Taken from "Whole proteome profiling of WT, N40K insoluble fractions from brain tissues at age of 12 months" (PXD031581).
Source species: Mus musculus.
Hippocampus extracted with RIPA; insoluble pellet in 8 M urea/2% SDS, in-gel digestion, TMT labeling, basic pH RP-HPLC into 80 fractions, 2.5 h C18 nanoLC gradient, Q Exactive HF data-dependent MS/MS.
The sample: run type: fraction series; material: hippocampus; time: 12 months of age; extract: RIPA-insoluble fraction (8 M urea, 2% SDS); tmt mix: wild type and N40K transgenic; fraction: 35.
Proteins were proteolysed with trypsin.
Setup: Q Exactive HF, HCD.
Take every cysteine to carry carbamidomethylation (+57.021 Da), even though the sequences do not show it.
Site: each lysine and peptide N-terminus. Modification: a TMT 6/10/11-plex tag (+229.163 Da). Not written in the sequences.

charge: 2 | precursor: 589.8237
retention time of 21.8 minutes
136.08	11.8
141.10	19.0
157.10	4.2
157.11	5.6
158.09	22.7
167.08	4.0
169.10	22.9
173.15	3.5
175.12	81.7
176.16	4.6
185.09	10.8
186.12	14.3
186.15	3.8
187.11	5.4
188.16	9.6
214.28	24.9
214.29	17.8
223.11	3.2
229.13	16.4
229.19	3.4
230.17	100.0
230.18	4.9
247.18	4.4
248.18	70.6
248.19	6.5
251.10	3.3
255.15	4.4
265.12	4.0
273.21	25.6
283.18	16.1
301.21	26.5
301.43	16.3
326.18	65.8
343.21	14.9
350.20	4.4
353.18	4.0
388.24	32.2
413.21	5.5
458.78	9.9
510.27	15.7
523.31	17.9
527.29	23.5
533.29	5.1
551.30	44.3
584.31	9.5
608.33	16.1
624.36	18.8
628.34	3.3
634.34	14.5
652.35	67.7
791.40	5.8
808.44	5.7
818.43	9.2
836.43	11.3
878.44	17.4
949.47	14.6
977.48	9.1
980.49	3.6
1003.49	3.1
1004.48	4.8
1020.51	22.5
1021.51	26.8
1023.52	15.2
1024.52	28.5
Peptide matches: {"ASYTPSPAR": 0.99}
Calculated mass: 1177.6294 Da; Explained intensity: 67%; Bond coverage: 6 of 8; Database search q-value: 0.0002; Protein match: Splicing factor ESS-2 homolog (Ess2, O70279); Residues: 419-427; Taxon: Mus musculus
Labelled peaks: 136.08 is Imm-Y; 141.10 is int. PA-CO; 157.10 is int. PS-CO; 157.11 is y1-H2O; 158.09 is y1-NH3; 167.08 is int. PS-H2O; 169.10 is int. PA; 175.12 is y1; 185.09 is int. PS; 223.11 is int. SY-CO; 229.13 is y2-NH3; 230.17 is intact tag; 251.10 is int. SY; 255.15 is y5-H2O++; 265.12 is int. YT; 273.21 is a1; 301.21 is b1; 326.18 is y3-NH3; 343.21 is y3; 353.18 is int. PSPA; 388.24 is b2; 413.21 is y4-NH3; 510.27 is y5-NH3; 523.31 is a3; 527.29 is y5; 533.29 is b3-H2O; 551.30 is b3; 624.36 is a4; 628.34 is y6; 634.34 is b4-H2O; 652.35 is b4; 791.40 is y7; 808.44 is a6; 818.43 is b6-H2O; 836.43 is b6; 878.44 is y8